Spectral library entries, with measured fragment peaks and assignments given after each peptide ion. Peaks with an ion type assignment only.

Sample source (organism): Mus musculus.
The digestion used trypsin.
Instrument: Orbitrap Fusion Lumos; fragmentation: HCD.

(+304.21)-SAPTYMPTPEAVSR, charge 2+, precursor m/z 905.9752
(169.097 15) int. AP
(175.119 26) y1
(227.102 18) int. PE
(298.140 21) int. PEA
(305.215 22) tag ion
(392.247 82) b1
(432.258 44) y4
(435.290 24) a2
(463.284 72) b2
(658.350 34) y6
(661.384 23) b4
(824.446 43) b5
(856.453 61) y8
(896.963 17) precursor-H2O++
(955.493 68) b6
(987.492 30) y9
(1150.552 27) y10
(1153.590 14) b8
(1251.605 18) y11
(1348.656 100) y12
(1419.695 31) y13
Confidence: confident

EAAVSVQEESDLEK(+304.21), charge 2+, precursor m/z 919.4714
(159.113 22) int. VS-CO
(173.092 17) a2
(187.108 28) int. VS
(201.087 50) b2
(254.113 27) b3-H2O
(258.109 20) int. QE
(272.124 82) b3
(305.215 23) tag ion
(371.194 20) b4
(440.213 47) b5-H2O
(451.320 100) y1
(458.223 17) b5
(562.352 16) y2-H2O
(580.363 59) y2
(693.447 58) y3
(808.476 38) y4
(895.506 45) y5
(896.507 50) y5 M+1
(1024.550 39) y6
(1153.600 21) y7
Confidence: confident